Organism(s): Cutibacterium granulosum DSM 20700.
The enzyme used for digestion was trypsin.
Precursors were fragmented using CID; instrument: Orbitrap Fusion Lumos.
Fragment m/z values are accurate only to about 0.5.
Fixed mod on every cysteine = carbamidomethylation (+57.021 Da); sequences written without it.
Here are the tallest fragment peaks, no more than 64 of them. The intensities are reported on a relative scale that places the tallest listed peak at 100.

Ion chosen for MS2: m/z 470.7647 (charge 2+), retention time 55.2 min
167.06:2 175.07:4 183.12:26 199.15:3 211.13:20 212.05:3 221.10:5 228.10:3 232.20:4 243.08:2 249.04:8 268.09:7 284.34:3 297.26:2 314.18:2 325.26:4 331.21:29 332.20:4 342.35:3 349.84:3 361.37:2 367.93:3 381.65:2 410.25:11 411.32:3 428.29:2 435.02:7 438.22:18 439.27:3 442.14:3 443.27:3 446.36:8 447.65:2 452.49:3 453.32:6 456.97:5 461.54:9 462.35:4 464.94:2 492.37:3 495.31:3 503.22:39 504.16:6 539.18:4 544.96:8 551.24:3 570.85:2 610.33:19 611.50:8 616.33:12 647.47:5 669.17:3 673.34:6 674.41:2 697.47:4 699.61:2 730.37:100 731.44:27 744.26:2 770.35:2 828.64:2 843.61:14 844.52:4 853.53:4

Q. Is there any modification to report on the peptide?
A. No modifications to list.

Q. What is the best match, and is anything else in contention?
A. PLGGLGDVGR
Estimated confidence: 99%

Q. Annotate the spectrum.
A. 175.07 (y1), 183.12 (a2), 211.13 (b2), 232.20 (y2), 268.09 (b3), 314.18 (y3-NH3), 325.26 (b4), 331.21 (y3), 410.25 (a5), 438.22 (b5), 439.27 (b5 13C), 446.36 (y4), 461.54 (parent-H2O^2), 495.31 (b6), 503.22 (y5), 504.16 (y5 13C), 610.33 (b7), 611.50 (b7 13C), 616.33 (y6), 673.34 (y7), 674.41 (y7 13C), 730.37 (y8), 731.44 (y8 13C), 843.61 (y9), 844.52 (y9 13C)

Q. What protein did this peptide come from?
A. Ribonuclease J (rnj, U1EUU8), residues 38 to 47.